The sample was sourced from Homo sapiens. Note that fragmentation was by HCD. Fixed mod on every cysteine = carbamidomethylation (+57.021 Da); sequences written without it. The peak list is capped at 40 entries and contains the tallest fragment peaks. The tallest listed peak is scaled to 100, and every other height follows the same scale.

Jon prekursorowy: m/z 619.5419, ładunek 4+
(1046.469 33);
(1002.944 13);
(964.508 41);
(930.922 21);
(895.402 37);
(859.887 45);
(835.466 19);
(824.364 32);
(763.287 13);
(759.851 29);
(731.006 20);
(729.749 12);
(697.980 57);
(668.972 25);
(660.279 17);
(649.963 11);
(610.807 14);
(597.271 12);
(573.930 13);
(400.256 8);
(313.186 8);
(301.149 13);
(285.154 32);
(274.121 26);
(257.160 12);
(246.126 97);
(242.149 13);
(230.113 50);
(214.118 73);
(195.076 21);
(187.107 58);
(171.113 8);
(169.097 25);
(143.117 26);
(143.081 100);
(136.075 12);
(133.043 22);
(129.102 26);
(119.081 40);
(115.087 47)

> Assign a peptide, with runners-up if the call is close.
AAAAVSGSAAAEAKECDRPCVNGGR
Est. probability: 99%

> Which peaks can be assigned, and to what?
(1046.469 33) y20++;
(1002.944 13) y19++;
(964.508 41) none;
(930.922 21) y17++;
(895.402 37) y16++;
(859.887 45) y15++;
(835.466 19) none;
(824.364 32) y14++;
(763.287 13) none;
(759.851 29) y13++;
(731.006 20) y21+++;
(729.749 12) none;
(697.980 57) y20+++;
(668.972 25) y19+++;
(660.279 17) y11++;
(649.963 11) y18+++;
(610.807 14) none;
(597.271 12) y16+++;
(573.930 13) none;
(400.256 8) none;
(313.186 8) int(AAAV);
(301.149 13) int(SAAA);
(285.154 32) b4;
(274.121 26) none;
(257.160 12) a4;
(246.126 97) none;
(242.149 13) int(AAV);
(230.113 50) int(SAA);
(214.118 73) b3;
(195.076 21) none;
(187.107 58) int(VS);
(171.113 8) int(AV);
(169.097 25) int(VS-H2O);
(143.117 26) int(AV-CO);
(143.081 100) b2;
(136.075 12) none;
(133.043 22) imm(C(cam));
(129.102 26) none;
(119.081 40) none;
(115.087 47) a2